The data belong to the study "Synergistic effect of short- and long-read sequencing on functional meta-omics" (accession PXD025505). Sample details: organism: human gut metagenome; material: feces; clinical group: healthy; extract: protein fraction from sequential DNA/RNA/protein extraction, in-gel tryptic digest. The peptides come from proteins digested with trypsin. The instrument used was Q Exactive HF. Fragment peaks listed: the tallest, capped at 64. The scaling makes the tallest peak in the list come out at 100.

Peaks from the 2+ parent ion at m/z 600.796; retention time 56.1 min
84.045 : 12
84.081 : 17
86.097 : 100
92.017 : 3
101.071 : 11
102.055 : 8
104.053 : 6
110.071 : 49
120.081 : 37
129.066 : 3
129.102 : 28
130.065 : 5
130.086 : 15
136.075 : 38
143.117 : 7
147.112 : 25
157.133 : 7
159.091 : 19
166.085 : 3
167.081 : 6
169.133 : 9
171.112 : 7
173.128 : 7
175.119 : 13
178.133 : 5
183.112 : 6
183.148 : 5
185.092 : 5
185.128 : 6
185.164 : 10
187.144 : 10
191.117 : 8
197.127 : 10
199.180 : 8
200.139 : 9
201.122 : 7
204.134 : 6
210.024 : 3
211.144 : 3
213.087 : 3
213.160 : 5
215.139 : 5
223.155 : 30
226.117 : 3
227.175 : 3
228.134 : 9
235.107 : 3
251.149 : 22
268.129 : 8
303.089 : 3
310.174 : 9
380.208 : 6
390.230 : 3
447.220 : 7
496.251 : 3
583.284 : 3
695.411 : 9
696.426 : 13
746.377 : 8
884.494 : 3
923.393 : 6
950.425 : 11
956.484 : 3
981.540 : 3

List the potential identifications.
HLFGYSWYK
Match confidence: 98%

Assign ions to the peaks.
- 86.097: immonium L/I
- 110.071: immonium H
- 136.075: immonium Y
- 120.081: immonium F
- 223.155: a2
- 129.102: y1-18
- 147.112: y1
- 251.149: b2
- 159.091: immonium W
- 84.081: immonium K-17
- 130.086: y1-17
- 950.425: y7
- 310.174: y2
- 380.208: b3-18
- 583.284: y4
- 496.251: y3